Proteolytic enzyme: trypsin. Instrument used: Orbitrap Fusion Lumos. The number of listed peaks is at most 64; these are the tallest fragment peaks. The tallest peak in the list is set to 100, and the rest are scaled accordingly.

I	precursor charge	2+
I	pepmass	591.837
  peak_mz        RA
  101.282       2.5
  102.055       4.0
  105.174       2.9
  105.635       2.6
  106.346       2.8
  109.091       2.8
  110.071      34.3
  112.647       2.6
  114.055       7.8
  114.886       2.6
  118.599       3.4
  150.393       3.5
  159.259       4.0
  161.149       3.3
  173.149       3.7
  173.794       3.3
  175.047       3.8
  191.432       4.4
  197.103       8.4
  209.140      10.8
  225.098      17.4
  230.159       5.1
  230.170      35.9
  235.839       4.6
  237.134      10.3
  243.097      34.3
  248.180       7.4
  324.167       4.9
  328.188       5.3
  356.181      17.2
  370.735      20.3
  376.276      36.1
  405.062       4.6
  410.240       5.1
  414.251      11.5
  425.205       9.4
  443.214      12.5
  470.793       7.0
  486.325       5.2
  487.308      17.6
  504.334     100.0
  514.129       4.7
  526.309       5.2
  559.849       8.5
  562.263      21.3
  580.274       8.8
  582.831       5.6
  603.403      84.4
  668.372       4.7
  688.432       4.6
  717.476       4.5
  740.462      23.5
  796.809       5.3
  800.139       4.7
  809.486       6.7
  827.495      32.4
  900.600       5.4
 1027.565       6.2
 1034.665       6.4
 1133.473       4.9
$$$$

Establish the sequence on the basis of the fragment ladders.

Precursor record: m/z 591.837 | charge 2+ | neutral mass 1181.659 Da.

y series, reading in from the C-terminus, initial value water plus a proton (19.018):
y1 376.276: +357.258 = K(+229.16)
y2 504.334: +128.058 = Q
y3 603.403: +99.069 = V
y4 740.462: +137.059 = H
y5 827.495: +87.033 = S
The last y ion falls 355.17 short of MH+, which corresponds to residues left unassigned

The b-ion series, read from the N-terminus, with a start of 1.007 (one proton):
b1 114.055: +113.048 = A with the terminal +42.01
b2 243.097: +129.042 = E
b3 356.181: +113.084 = L/I
b4 443.214: +87.033 = S
b5 580.274: +137.060 = H
Taking water and the last b ion from MH+ leaves 584.38 = residues left unassigned

The spectrum matches [+42.0106]-AELSHVQK[+229.1629], whose calculated mass is 1181.661 Da. Telling L from I takes more than these masses.

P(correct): 99%
Ions assigned: 504.334 y2, 603.403 y3, 376.276 y1, 230.170 intact tag, 110.071 imm. H, 243.097 b2, 827.495 y5, 740.462 y4, 562.263 b5-H2O, 370.735 y4++, 487.308 y2-NH3, 225.098 internal SH, 356.181 b3, 443.214 b4, 414.251 y5++, 209.140 internal HV-CO, 237.134 internal HV, 425.205 b4-H2O, 580.274 b5, 197.103 internal SH-CO, 114.055 b1, 470.793 y6++, 809.486 y5-H2O, 582.831 prec-H2O++, 328.188 a3, 526.309 y7-H2O++, 486.325 y2-H2O, 324.167 internal SHV, 102.055 imm. E